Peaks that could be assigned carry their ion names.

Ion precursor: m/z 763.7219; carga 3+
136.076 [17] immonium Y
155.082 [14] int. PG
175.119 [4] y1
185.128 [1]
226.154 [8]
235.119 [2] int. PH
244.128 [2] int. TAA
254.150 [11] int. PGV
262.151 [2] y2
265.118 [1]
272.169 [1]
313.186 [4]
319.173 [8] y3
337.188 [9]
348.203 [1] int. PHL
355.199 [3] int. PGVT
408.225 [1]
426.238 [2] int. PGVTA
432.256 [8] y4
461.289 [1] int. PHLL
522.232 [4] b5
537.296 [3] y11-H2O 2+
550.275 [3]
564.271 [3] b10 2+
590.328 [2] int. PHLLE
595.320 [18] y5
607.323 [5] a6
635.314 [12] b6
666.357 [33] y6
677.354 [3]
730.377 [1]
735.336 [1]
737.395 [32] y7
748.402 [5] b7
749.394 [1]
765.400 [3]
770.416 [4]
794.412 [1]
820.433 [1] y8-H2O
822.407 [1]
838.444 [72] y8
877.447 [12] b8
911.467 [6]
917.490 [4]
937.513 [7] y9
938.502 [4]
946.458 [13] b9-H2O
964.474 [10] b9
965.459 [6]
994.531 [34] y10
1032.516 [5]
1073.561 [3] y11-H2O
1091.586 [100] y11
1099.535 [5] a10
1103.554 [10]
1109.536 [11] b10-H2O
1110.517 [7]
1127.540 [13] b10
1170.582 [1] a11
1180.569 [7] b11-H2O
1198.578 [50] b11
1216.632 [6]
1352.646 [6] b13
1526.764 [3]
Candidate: ASEPHLLESYAPGVTAAYIGSR (very high)
PTMs: none; Chemical formula: C102H157N27O33; Calculated mass: 2288.1437 Da; Matched intensity: 85%; Bond coverage: 17 of 21; Precursor neutral mass: 2288.144 Da; Order not fixed by the main ion series: A1-H5

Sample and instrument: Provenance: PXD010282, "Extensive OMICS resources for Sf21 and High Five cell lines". Species in the dataset: Spodoptera frugiperda and Trichoplusia ni. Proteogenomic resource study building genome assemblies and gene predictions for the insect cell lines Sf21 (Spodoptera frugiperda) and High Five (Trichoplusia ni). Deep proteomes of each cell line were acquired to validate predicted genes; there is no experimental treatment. The sample: strain: High Five; material: cells; extract: tryptic peptides, high pH reversed-phase prefractionated; method: MaxQuant Andromeda peak list, HCD FTMS. The protein sample was treated with trypsin for digestion. Peaks come from MaxQuant's processed lists, in which most multiply charged fragments are given as 1+.